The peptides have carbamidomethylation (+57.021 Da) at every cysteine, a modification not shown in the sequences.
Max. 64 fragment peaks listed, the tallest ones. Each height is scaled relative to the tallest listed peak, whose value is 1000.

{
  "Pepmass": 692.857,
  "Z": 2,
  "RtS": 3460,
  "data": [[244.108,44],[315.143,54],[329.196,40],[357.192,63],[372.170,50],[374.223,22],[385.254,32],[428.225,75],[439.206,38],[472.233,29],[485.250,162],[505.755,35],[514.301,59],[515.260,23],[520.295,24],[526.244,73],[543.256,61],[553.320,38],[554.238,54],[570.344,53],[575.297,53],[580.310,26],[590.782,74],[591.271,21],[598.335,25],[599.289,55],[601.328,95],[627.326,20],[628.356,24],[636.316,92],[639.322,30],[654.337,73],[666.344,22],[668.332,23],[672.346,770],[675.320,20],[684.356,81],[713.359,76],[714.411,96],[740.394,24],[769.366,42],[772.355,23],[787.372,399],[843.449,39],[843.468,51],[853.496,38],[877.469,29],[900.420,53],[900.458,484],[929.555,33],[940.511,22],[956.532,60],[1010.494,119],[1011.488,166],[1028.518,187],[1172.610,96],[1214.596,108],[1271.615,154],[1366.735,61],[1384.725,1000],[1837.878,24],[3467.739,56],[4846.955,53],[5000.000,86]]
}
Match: LGWQIDPFGHSK (99%)
Formula: C65H93N17O17
Matched intensity: 55%
Bond coverage: 8 of 11
Measured neutral mass: 1383.699 Da
Residues whose order the peaks leave open: G9-K12
Fragment annotation: 428.225 y4 | 575.297 y5 | 672.346 y6 | 787.372 y7 | 900.458 y8 | 1028.518 y9 | 1214.596 y10 | 1271.615 y11 | 636.316 y11++ | 357.192 b3 | 485.250 b4 | 598.335 b5 | 713.359 b6 | 654.337 y6-H2O | 769.366 y7-H2O | 1011.488 y9-NH3 | 505.755 y9-H2O++ | 599.289 y10-NH3++ | 329.196 a3 | 244.108 internal GW | 315.143 internal WQ | 372.170 internal GWQ | 439.206 internal PFGH | 526.244 internal PFGHS | 543.256 internal WQID

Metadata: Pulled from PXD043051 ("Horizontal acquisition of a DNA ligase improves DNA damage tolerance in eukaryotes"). In terms of species, the sample is from Adineta vaga. Recorded for this sample: material: whole animal soluble protein extract. Peptides were generated by digestion with trypsin. Instrument | timsTOF Pro.